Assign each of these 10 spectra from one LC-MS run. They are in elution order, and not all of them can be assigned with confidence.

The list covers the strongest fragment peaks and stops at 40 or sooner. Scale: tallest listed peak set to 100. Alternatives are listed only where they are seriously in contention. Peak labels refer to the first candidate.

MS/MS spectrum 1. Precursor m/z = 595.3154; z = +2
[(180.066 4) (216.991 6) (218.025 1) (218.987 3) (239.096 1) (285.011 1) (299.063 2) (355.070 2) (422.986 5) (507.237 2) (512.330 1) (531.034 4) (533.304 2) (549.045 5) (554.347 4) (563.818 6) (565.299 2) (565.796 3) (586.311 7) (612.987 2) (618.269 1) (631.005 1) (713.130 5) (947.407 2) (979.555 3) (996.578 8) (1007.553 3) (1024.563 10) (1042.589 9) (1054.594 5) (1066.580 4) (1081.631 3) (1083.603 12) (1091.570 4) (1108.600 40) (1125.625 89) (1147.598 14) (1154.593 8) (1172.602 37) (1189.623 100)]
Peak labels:
507.237  y4+
554.347  b4+
1024.563  b8+
618.269  y5-H2O+
1007.553  b8-NH3+
996.578  a8+
586.311  p-H2O++
1189.623  p+
ID: RLQRERANM(+15.99) (confidence 0.65); alternatively something else (confidence 0.35)

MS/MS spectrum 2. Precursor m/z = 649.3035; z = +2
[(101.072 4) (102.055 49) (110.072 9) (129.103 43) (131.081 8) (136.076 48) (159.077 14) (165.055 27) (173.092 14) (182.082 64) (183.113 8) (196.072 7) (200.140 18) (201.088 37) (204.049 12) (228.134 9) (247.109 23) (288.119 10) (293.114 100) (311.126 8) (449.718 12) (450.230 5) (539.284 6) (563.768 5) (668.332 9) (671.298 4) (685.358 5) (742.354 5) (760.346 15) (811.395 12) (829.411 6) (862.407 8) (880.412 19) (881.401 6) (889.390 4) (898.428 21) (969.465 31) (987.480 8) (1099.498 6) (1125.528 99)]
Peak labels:
182.082  y1+ +Y
311.126  y2+ +E
228.134  b2+ +QV
685.358  b6+
829.411  b8+ +GS
987.480  b10+ +SA
293.114  y2-H2O+
539.284  b5-NH3+
668.332  b6-NH3+
811.395  b8-H2O+
898.428  b9-H2O+
449.718  b9-H2O++
969.465  b10-H2O+
1099.498  b11-NH3+
101.072  a1+
200.140  a2+
131.081  int(SA-CO)
159.077  int(SA)
173.092  int(EA-CO)
201.088  int(EA)
288.119  int(SAE)
102.055  imm. E
136.076  imm. Y
ID: QVKEAEGSSAEY (confidence 0.90)
Mods: none | Cleavages seen: 5 of 11 | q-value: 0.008 | Organism: Homo sapiens

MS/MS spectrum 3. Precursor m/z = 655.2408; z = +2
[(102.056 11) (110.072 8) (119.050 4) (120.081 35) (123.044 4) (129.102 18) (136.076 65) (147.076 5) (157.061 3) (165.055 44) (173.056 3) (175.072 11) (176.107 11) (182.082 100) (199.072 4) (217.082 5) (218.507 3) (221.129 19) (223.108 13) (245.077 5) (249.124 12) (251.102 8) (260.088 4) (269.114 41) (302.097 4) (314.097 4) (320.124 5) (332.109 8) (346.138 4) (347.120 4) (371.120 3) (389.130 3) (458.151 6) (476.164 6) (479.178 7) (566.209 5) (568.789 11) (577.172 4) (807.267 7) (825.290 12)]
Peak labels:
182.082  y1+ +Y
269.114  y2+ +S
249.124  b2+ +FT
479.178  b4+ +DD
566.209  b5+ +S
825.290  b8+ +SGD
251.102  y2-H2O+
346.138  b3-H2O+
221.129  a2+
147.076  int(SS-CO)
157.061  int(SS-H2O)
173.056  int(GD)
175.072  int(SS)
199.072  int(TD-H2O)
217.082  int(TD)
245.077  int(DE)
260.088  int(SGD)
302.097  int(GDE)
314.097  int(TDD-H2O)
332.109  int(TDD)
347.120  int(DSSG)
389.130  int(SGDE)
102.056  imm. E
120.081  imm. F
136.076  imm. Y
ID: FTDDSSGDESSY (confidence 0.95)
Mods: none | Cleavages seen: 6 of 11 | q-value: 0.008 | Organism: Homo sapiens

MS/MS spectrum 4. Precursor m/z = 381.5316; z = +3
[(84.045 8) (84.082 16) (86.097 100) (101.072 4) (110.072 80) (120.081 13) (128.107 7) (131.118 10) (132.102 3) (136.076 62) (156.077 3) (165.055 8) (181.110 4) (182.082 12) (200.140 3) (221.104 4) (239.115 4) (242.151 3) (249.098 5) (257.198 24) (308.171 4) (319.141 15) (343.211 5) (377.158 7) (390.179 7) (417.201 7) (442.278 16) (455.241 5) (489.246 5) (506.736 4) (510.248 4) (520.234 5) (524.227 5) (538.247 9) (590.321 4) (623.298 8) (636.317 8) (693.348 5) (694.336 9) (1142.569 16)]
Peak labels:
182.082  y1+ +Y
319.141  y2+ +H
390.179  y3+ +A
489.246  y4+ +V
636.317  y5+ +F
242.151  b2+ +LQ
506.736  y8-NH3++
308.171  int(VAH)
455.241  int(HFVA)
84.045  imm. Q-NH3
86.097  imm. L/I
101.072  imm. Q
110.072  imm. H
120.081  imm. F
136.076  imm. Y
ID: LQQHFVAHY (confidence 0.99)
Mods: none | Cleavages seen: 6 of 8 | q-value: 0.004 | Organism: Homo sapiens

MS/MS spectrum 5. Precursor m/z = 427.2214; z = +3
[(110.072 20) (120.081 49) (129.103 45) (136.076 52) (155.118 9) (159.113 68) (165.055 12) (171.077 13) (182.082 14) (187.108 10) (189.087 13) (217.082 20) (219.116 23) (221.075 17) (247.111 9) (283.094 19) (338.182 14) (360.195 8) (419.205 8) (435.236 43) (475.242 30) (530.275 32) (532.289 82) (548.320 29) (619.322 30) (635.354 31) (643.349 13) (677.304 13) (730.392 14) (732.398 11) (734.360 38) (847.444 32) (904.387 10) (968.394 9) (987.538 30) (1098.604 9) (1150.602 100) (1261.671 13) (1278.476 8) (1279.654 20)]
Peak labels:
182.082  y1+ +Y
338.182  y2+ +R
475.242  y3+ +H
734.360  y6+ +SAT
847.444  y7+ +L
187.108  b2+ +SV
159.113  a2+
1279.654  p+
360.195  int(M(+15.99)VL)
110.072  imm. H
136.076  imm. Y
ID: SVM(+15.99)VLSATHRY (confidence 0.95)
Mods: oxidation on M3 | Cleavages seen: 6 of 10 | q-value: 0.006 | Organism: Homo sapiens

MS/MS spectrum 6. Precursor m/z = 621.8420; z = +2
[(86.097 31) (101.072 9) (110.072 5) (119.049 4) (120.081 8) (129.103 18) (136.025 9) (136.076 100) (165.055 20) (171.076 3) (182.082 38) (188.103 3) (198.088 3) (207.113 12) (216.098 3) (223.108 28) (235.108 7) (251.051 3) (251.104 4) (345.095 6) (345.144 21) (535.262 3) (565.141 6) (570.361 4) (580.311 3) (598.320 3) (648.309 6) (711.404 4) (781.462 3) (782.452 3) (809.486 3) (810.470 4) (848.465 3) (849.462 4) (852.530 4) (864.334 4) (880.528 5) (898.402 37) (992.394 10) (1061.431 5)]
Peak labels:
182.082  y1+ +Y
345.144  y2+ +Y
216.098  b2+ +QS
198.088  b2-H2O+
598.320  b6-NH3+
711.404  b7-NH3+
809.486  b8-H2O+
810.470  b8-NH3+
880.528  b9-H2O+
101.072  a1+
188.103  a2+
207.113  int(AY-CO)
235.108  int(AY)
86.097  imm. L/I
136.076  imm. Y
ID: QSISKALVAYY (confidence 0.85); alternatively something else (confidence 0.15)
Mods: none | Cleavages seen: 3 of 10 | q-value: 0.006 | Organism: Homo sapiens

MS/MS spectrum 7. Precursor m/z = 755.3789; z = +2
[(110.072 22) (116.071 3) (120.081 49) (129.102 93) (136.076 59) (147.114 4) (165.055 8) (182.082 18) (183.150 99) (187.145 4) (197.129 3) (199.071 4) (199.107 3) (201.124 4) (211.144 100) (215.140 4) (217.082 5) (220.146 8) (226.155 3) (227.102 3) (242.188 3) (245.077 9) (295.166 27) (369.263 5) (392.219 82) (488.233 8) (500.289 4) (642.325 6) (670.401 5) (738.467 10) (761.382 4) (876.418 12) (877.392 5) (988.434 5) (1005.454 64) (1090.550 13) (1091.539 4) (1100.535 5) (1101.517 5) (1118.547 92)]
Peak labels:
182.082  y1+ +Y
295.166  y2+ +L
392.219  y3+ +P
242.188  b2+ +KL
761.382  b6+
876.418  b7+ +D
1005.454  b8+ +E
1118.547  b9+ +I
500.289  b4-NH3+
988.434  b8-NH3+
1100.535  b9-H2O+
1101.517  b9-NH3+
1090.550  a9+
183.150  int(IP-CO)
211.144  int(IP)
217.082  int(ED-CO)
245.077  int(ED)
120.081  imm. F
136.076  imm. Y
ID: KLFQEDDEIPLY (confidence 0.99)
Mods: none | Cleavages seen: 7 of 11 | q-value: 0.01 | Organism: Homo sapiens

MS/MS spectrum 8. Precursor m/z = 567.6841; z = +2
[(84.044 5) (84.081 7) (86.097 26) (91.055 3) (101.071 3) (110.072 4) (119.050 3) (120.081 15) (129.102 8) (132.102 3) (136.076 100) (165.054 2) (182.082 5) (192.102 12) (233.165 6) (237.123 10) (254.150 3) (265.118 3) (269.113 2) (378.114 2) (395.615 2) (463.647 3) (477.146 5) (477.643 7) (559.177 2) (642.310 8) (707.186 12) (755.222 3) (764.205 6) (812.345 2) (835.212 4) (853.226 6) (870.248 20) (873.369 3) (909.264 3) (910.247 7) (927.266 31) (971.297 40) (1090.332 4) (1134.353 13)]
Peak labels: none made
ID: unassigned

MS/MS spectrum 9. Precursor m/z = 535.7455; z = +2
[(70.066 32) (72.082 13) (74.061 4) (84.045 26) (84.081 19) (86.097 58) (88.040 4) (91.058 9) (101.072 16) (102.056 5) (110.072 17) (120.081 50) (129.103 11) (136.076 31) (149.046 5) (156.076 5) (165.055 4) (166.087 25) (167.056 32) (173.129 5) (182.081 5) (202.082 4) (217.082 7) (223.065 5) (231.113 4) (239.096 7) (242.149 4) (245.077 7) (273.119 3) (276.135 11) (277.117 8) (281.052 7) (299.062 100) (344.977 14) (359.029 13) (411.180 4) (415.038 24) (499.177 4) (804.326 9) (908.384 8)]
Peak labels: none made
ID: unknown

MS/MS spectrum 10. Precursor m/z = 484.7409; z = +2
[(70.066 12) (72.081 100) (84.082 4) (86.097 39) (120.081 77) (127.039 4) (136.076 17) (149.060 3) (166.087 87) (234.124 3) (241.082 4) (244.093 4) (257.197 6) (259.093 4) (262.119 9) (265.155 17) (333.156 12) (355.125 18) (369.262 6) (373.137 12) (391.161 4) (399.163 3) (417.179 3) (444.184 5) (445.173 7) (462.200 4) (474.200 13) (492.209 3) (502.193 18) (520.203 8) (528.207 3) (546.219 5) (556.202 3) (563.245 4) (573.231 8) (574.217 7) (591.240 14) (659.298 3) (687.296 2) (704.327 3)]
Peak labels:
166.087  y1+ +F
265.155  y2+ +V
259.093  b2+ +EE
373.137  b3+ +N
520.203  b4+ +F
591.240  b5+ +A
704.327  b6+ +I
241.082  b2-H2O+
355.125  b3-H2O+
502.193  b4-H2O+
573.231  b5-H2O+
574.217  b5-NH3+
687.296  b6-NH3+
492.209  a4+
563.245  a5+
234.124  int(NF-CO)
244.093  int(EN)
262.119  int(NF)
333.156  int(NFA)
391.161  int(ENF)
462.200  int(ENFA)
72.081  imm. V
86.097  imm. L/I
120.081  imm. F
ID: EENFAIVF (confidence 0.95)
Mods: none | Cleavages seen: 6 of 7 | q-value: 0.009 | Organism: Homo sapiens

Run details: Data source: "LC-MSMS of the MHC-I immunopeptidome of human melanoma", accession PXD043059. The sample was prepared from Homo sapiens. Conditions of this sample: extract: MHC class I immunoprecipitated peptides. No protease was used to prepare these peptides. The instrument in this experiment was orbitrap.